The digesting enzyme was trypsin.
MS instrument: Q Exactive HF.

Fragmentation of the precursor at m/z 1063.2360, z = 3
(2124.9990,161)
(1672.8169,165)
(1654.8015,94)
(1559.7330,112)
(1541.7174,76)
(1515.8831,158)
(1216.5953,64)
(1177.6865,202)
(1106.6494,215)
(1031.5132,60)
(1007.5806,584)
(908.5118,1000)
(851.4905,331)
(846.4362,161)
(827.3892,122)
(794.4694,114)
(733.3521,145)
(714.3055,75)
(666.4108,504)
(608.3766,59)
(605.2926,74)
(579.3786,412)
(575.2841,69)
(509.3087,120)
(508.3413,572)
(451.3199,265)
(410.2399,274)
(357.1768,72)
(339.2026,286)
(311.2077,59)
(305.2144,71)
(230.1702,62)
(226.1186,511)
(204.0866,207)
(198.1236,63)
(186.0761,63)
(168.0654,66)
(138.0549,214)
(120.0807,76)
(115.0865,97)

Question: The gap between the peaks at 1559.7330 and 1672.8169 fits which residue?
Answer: The peaks are 113.0839 apart, matching leucine or isoleucine (L/I) with residue mass 113.0841.

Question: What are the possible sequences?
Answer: LQDAFSAIGQNADLDLPQIAVVGGQSAGK(tmtpro)
Certainty: 99%

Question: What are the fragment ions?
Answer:
ion	m/z
y7	908.5118
y8	1007.5806
y2	508.3413
int(PQ)	226.1186
y4	666.4108
y3	579.3786
y6	851.4905
int(LPQ)	339.2026
int(PQIA)	410.2399
y1	451.3199
y9	1106.6494
y10	1177.6865
b16	1672.8169
b8	846.4362
y13	1515.8831
b7	733.3521
int(PQIAV)	509.3087
y5	794.4694
b15	1559.7330
b16-H2O	1654.8015
b15-H2O	1541.7174
F immonium	120.0807
b3	357.1768
cleaved tag	305.2144
b5	575.2841
b12	1216.5953
int(PQ-CO)	198.1236
b10	1031.5132
int(PQIAVV)	608.3766

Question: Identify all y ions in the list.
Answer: y1, y2, y3, y4, y5, y6, y7, y8, y9, y10 and y13.

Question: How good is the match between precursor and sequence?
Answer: theoretical_mz=1063.2355; error=+0.5 ppm.

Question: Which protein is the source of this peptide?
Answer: Dynamin-1 (Dnm1, P21575), residues 16 to 44.